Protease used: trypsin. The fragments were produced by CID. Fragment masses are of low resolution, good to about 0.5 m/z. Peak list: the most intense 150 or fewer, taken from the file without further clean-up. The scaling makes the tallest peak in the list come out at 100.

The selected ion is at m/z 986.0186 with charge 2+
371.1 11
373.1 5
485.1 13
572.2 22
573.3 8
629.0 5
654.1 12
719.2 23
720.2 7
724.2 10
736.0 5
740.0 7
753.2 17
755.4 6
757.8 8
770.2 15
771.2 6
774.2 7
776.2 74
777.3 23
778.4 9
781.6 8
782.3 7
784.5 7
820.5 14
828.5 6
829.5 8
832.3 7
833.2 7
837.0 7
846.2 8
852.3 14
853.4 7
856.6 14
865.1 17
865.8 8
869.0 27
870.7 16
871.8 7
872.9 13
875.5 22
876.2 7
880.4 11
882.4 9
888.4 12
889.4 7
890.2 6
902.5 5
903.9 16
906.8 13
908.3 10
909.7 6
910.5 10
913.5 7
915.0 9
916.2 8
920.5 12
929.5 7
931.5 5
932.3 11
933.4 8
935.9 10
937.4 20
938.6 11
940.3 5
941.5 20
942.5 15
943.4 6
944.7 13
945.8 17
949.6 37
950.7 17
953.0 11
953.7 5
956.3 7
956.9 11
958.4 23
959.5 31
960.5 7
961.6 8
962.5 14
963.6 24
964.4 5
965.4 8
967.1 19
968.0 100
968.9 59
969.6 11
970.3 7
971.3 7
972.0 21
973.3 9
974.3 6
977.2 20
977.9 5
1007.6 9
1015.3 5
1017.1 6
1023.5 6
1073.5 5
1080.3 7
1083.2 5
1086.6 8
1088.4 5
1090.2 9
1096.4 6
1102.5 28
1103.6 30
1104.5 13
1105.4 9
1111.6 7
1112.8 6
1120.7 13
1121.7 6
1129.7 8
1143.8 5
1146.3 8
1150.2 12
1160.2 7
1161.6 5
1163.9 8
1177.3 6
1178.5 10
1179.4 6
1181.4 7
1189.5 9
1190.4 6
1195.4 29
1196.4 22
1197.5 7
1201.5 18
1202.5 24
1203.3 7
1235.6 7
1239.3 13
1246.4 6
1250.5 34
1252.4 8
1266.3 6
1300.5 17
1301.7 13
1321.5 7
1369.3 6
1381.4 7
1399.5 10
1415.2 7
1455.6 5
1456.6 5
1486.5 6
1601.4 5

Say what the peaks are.
485.1: y4
572.2: y5 +S
719.2: y6 +F
776.2: y7 +G
875.5: y8 +V
1102.5: y10 +LN
1201.5: y11 +V
1300.5: y12 +V
915.0: y17²⁺
770.2: b8
1096.4: b11 +VLN
1195.4: b12 +V
1399.5: b14 +GF
654.1: b7-NH3
753.2: b8-NH3
852.3: b9-NH3
965.4: b10-NH3
1178.5: b12-NH3
371.1: b4 or y3
573.3: y5+i
720.2: y6+i
771.2: b8+i
777.3: y7+i
853.4: b9-NH3+i
1179.4: b12-NH3+i
1196.4: b12+i

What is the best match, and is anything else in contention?
AAVEGNEVVLNVGFSNPVR
Estimated probability: 99%

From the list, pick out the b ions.
b8, b11, b12 and b14.